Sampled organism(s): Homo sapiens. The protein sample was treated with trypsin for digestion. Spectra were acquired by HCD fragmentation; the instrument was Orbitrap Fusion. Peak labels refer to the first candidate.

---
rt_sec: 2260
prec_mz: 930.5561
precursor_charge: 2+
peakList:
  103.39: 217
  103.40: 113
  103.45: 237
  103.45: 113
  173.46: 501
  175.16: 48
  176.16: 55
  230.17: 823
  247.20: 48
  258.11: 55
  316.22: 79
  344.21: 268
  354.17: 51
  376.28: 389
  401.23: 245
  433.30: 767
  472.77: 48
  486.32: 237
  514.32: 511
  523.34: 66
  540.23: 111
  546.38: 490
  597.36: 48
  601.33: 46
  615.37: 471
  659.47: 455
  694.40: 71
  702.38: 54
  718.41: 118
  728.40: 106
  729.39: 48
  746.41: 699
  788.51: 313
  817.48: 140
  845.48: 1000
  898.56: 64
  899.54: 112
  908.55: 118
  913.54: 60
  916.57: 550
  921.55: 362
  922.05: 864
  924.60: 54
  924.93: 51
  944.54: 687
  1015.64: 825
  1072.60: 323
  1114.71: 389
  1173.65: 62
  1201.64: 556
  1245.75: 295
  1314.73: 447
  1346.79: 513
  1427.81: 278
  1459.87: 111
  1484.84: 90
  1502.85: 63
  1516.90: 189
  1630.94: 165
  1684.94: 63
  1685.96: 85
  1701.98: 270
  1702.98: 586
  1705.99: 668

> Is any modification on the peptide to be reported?
The answer is yes: a TMT 6/10/11-plex tag on the N-terminus and a TMT 6/10/11-plex tag on K13.

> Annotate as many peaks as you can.
y1 +K[TMT6plex] 376.28; y2 +G 433.30; y3 +L 546.38; y4 +L 659.47; y5 +E 788.51; y6 +Q 916.57; y7 +V 1015.64; y8 +V 1114.71; y9 +M 1245.75; y10 +T 1346.79; y11 +L 1459.87; y12 +G 1516.90; b1 +[TMT6plex]-N 344.21; b2 +G 401.23; b3 +L 514.32; b4 +T 615.37; b5 +M 746.41; b6 +V 845.48; b7 +V 944.54; b8 +Q 1072.60; b9 +E 1201.64; b10 +L 1314.73; b11 +L 1427.81; b12 +G 1484.84; y6-18 898.56; y6-17 899.54; b4-18 597.36; b5-18 728.40; b5-17 729.39; a1 316.22; a3 486.32; a5 718.41; a6 817.48; a9 1173.65; p-18^2 921.55; p-17^2 922.05; QE internal 258.11; tag ion 230.17

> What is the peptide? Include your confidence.
[TMT6plex]-NGLTMVVQELLGK[TMT6plex], near certain, 99%